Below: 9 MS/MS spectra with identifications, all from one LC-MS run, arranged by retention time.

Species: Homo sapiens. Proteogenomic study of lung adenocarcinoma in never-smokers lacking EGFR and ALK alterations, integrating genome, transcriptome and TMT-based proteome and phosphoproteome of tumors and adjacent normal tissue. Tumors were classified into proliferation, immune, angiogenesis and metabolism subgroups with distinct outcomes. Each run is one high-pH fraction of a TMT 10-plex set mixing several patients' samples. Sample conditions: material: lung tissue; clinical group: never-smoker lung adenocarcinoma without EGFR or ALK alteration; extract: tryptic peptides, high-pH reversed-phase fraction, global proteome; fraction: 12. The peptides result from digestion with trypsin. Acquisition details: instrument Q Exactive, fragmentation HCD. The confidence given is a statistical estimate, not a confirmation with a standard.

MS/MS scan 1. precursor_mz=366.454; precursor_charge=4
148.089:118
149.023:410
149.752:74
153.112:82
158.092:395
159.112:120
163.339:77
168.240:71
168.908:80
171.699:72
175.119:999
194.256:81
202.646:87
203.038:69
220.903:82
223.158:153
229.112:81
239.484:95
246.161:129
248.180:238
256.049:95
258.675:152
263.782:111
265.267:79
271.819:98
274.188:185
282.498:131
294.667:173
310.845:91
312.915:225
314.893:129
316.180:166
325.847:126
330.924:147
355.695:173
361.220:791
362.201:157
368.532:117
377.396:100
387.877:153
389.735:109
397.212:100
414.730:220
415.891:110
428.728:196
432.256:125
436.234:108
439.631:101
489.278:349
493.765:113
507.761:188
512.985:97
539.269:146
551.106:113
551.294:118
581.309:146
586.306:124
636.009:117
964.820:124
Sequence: (+229.16)-RSDRETGASVR
Probability correct: 99%
Also possible: none close
Fragment matches: 175.119 [y1 +R] | 274.188 [y2 +V] | 361.220 [y3 +S] | 432.256 [y4 +A] | 489.278 [y5 +G] | 539.269 [y10(2+)] | 294.667 [b3(2+) +(+229.16)-RSD] | 397.212 [b9(3+)] | 158.092 [y1-NH3] | 428.728 [b5-NH3(2+)] | 507.761 [b7-NH3(2+)] | 586.306 [b9-H2O(2+)] | 362.201 [precursor-NH3(4+)]

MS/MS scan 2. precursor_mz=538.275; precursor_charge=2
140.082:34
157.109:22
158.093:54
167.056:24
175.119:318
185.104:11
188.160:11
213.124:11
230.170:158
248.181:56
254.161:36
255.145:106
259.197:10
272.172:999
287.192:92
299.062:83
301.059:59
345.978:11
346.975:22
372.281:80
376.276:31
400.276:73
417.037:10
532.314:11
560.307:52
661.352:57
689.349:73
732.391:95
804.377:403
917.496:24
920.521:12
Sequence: (+229.16)-GIC(+57.02)EDPR
Probability correct: 99%
Also possible: none close
Fragment matches: 175.119 [y1 +R] | 272.172 [y2 +P] | 287.192 [b1 +(+229.16)-G] | 400.276 [b2 +I] | 560.307 [b3 +C(+57.02)] | 689.349 [b4 +E] | 804.377 [b5 +D] | 157.109 [y1-H2O] | 158.093 [y1-NH3] | 254.161 [y2-H2O] | 255.145 [y2-NH3] | 259.197 [a1] | 372.281 [a2] | 532.314 [a3] | 661.352 [a4] | 230.170 [tag ion]

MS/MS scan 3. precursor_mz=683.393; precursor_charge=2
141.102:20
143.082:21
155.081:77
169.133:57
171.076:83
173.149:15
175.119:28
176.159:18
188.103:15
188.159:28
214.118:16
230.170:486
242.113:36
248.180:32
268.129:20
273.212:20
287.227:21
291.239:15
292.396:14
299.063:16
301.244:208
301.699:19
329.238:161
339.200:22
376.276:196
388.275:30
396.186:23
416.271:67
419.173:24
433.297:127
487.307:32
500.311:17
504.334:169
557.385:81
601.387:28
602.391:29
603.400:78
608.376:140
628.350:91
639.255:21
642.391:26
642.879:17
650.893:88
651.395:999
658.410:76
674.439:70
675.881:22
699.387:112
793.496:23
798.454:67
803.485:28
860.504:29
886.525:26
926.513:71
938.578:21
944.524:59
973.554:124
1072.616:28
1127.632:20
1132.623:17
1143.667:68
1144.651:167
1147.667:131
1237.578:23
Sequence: (+229.16)-VSM(+15.99)EAVQK(+229.16)
Probability correct: 99%
Also possible: none close
Fragment matches: 376.276 [y1 +K(+229.16)] | 504.334 [y2 +Q] | 603.400 [y3 +V] | 674.439 [y4 +A] | 803.485 [y5 +E] | 329.238 [b1 +(+229.16)-V] | 416.271 [b2 +S] | 487.307 [y2-NH3] | 886.525 [y6-CH4SO] | 973.554 [y7-CH4SO] | 628.350 [b4-CH4SO] | 699.387 [b5-CH4SO] | 798.454 [b6-CH4SO] | 926.513 [b7-CH4SO] | 301.244 [a1] | 388.275 [a2] | 651.395 [precursor-CH4SO(2+)] | 230.170 [tag ion]

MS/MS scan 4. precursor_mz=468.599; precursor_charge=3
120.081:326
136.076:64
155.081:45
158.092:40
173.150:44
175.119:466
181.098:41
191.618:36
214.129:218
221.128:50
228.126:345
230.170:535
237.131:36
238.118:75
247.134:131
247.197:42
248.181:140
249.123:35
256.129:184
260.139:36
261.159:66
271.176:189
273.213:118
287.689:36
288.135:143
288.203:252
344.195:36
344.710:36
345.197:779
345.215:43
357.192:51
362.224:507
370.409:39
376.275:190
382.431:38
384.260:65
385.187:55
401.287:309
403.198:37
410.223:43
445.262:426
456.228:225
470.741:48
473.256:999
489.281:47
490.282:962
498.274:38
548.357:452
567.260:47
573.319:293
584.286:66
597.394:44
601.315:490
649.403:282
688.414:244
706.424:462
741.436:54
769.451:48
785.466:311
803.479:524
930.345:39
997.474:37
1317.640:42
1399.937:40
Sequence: (+229.16)-DQQPGTFLLR
Probability correct: 99%
Also possible: none close
Fragment matches: 175.119 [y1 +R] | 288.203 [y2 +L] | 401.287 [y3 +L] | 548.357 [y4 +F] | 649.403 [y5 +T] | 706.424 [y6 +G] | 803.479 [y7 +P] | 345.197 [b1 +(+229.16)-D] | 473.256 [b2 +Q] | 601.315 [b3 +Q] | 158.092 [y1-NH3] | 271.176 [y2-NH3] | 384.260 [y3-NH3] | 688.414 [y6-H2O] | 344.710 [y6-H2O(2+)] | 785.466 [y7-H2O] | 456.228 [b2-NH3] | 584.286 [b3-NH3] | 445.262 [a2] | 573.319 [a3] | 155.081 [PG internal] | 221.128 [TF-CO internal] | 238.118 [PGT-H2O internal] | 249.123 [TF internal] | 256.129 [PGT internal] | 261.159 [FL internal] | 403.198 [PGTF internal] | 120.081 [Imm-F] | 230.170 [tag ion]

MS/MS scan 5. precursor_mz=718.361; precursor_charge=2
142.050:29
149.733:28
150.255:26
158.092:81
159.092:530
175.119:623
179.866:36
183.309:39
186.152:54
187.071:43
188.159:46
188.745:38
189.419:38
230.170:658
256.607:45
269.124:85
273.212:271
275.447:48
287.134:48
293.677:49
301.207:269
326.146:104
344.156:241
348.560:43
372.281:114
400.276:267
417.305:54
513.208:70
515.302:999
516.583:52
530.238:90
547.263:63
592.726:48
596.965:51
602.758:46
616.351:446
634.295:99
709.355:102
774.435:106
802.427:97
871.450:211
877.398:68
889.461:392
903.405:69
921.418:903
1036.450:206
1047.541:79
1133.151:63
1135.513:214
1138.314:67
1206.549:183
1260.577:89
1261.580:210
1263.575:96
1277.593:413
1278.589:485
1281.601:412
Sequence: (+229.16)-AVDTWSWGER
Probability correct: 99%
Also possible: none close
Fragment matches: 175.119 [y1 +R] | 547.263 [y4 +WGE] | 634.295 [y5 +S] | 921.418 [y7 +TW] | 1036.450 [y8 +D] | 1135.513 [y9 +V] | 301.207 [b1 +(+229.16)-A] | 400.276 [b2 +V] | 515.302 [b3 +D] | 616.351 [b4 +T] | 802.427 [b5 +W] | 889.461 [b6 +S] | 158.092 [y1-NH3] | 287.134 [y2-NH3] | 344.156 [y3-NH3] | 530.238 [y4-NH3] | 903.405 [y7-H2O] | 871.450 [b6-H2O] | 273.212 [a1] | 372.281 [a2] | 774.435 [a5] | 709.355 [precursor-H2O(2+)] | 187.071 [GE internal] | 159.092 [Imm-W] | 230.170 [tag ion]

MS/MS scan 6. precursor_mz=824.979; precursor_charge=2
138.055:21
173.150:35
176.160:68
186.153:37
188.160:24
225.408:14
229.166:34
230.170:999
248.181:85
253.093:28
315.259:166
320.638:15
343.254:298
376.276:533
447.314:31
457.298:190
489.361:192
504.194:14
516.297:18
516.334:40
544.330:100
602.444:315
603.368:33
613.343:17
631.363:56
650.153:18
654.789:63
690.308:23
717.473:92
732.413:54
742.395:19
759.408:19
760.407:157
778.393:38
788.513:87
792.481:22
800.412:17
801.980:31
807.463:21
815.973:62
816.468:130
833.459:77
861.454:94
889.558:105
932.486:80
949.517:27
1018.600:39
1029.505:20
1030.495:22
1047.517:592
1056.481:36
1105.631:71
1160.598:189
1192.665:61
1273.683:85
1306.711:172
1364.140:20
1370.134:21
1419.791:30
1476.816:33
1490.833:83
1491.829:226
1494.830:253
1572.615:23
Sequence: (+229.16)-LNSSETADLLK(+229.16)
Probability correct: 99%
Also possible: none close
Fragment matches: 376.276 [y1 +K(+229.16)] | 489.361 [y2 +L] | 602.444 [y3 +L] | 717.473 [y4 +D] | 788.513 [y5 +A] | 889.558 [y6 +T] | 1018.600 [y7 +E] | 1105.631 [y8 +S] | 1192.665 [y9 +S] | 1306.711 [y10 +N] | 343.254 [b1 +(+229.16)-L] | 457.298 [b2 +N] | 544.330 [b3 +S] | 631.363 [b4 +S] | 760.407 [b5 +E] | 861.454 [b6 +T] | 932.486 [b7 +A] | 1047.517 [b8 +D] | 1160.598 [b9 +L] | 1273.683 [b10 +L] | 742.395 [b5-H2O] | 1029.505 [b8-H2O] | 1030.495 [b8-NH3] | 315.259 [a1] | 516.334 [a3] | 603.368 [a4] | 732.413 [a5] | 833.459 [a6] | 815.973 [precursor-H2O(2+)] | 816.468 [precursor-NH3(2+)] | 230.170 [tag ion]

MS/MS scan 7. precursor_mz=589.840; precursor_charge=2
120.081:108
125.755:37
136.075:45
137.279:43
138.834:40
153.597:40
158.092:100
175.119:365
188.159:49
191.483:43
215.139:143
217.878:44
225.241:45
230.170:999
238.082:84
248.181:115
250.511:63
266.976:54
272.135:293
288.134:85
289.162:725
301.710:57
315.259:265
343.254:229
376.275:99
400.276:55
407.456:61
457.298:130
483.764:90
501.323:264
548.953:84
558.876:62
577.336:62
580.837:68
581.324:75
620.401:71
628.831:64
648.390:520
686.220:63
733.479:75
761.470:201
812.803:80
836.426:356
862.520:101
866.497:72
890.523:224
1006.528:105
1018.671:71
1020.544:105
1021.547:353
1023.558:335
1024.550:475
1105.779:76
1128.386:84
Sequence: (+229.16)-LGTFLENR
Probability correct: 99%
Also possible: none close
Fragment matches: 175.119 [y1 +R] | 289.162 [y2 +N] | 836.426 [y7] | 343.254 [b1 +(+229.16)-L] | 400.276 [b2 +G] | 501.323 [b3 +T] | 648.390 [b4 +F] | 761.470 [b5 +L] | 890.523 [b6 +E] | 158.092 [y1-NH3] | 272.135 [y2-NH3] | 315.259 [a1] | 620.401 [a4] | 733.479 [a5] | 862.520 [a6] | 580.837 [precursor-H2O(2+)] | 581.324 [precursor-NH3(2+)] | 120.081 [Imm-F] | 230.170 [tag ion]

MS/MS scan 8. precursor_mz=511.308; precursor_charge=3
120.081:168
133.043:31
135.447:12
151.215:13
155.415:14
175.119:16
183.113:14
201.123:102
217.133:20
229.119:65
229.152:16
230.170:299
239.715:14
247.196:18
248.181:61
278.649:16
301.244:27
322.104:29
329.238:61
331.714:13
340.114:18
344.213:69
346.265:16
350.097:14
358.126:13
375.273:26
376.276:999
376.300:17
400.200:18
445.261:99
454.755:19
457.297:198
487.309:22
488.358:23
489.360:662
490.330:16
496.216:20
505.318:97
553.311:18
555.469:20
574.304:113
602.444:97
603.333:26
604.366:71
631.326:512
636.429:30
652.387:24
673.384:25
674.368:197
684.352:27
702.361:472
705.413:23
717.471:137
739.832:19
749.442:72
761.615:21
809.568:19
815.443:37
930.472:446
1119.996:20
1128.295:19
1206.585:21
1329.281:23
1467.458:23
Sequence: (+229.16)-NTEGALDLLK(+229.16)
Probability correct: 99%
Also possible: none close
Fragment matches: 376.276 [y1 +K(+229.16)] | 489.360 [y2 +L] | 602.444 [y3 +L] | 717.471 [y4 +D] | 344.213 [b1 +(+229.16)-N] | 445.261 [b2 +T] | 574.304 [b3 +E] | 631.326 [b4 +G] | 702.361 [b5 +A] | 815.443 [b6 +L] | 930.472 [b7 +D] | 684.352 [b5-H2O] | 603.333 [a4] | 674.368 [a5] | 201.123 [LD-CO internal] | 229.119 [LD internal] | 230.170 [tag ion]

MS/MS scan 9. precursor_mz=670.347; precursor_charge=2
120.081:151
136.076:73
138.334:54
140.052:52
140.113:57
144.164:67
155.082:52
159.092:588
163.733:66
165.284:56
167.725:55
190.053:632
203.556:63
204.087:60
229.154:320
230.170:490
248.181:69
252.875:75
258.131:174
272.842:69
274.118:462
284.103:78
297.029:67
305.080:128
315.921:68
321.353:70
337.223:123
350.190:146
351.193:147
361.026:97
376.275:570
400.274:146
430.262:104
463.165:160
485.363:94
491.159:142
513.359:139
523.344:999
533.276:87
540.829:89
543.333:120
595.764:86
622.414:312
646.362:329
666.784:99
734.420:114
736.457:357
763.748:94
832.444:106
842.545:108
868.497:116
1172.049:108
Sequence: (+42.01)-M(+15.99)DWLNVFK(+229.16)
Probability correct: 99%
Also possible: none close
Fragment matches: 376.275 [y1 +K(+229.16)] | 523.344 [y2 +F] | 622.414 [y3 +V] | 736.457 [y4 +N] | 190.053 [b1 +(+42.01)-M(+15.99)] | 305.080 [b2 +D] | 491.159 [b3 +W] | 463.165 [a3] | 120.081 [Imm-F] | 159.092 [Imm-W] | 230.170 [tag ion]